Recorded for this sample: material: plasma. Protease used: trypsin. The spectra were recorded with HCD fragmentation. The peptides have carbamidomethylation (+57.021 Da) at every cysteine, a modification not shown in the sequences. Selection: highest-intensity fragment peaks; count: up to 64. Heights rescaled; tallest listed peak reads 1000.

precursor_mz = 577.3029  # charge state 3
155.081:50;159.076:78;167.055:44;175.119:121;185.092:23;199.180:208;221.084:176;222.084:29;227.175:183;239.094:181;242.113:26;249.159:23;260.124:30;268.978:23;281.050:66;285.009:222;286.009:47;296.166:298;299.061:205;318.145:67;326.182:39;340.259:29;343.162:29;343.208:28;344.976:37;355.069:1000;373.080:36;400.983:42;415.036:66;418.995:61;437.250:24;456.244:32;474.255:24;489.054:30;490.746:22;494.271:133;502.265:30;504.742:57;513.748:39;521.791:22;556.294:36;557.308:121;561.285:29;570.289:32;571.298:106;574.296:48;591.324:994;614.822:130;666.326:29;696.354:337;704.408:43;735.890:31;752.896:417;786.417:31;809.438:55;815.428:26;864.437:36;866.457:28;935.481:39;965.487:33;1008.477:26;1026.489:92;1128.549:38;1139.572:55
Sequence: TGTTLKYTCLPGYVR (very high, 99%)
Mods: only the fixed ones; Formula: C77H124N20O23S; Precursor mass error: -0.0 ppm; Intensity explained: 39%; Observed mass: 1728.887 Da
Peak identities: 159.076 (b2) | 175.119 (y1) | 242.113 (b3-H2O) | 260.124 (b3) | 296.166 (y5++) | 318.145 (PGY internal) | 343.162 (b4-H2O) | 437.250 (y3) | 456.244 (b5-H2O) | 474.255 (b5) | 494.271 (y4) | 504.742 (b9-H2O++) | 513.748 (b9++) | 561.285 (b10-H2O++) | 570.289 (b10++) | 571.298 (precursor-H2O+++) | 574.296 (y5-NH3) | 591.324 (y5) | 704.408 (y6) | 735.890 (y12++) | 786.417 (y13++) | 864.437 (y7) | 866.457 (b8) | 965.487 (y8) | 1008.477 (b9-H2O) | 1026.489 (b9) | 1128.549 (y9) | 1139.572 (b10)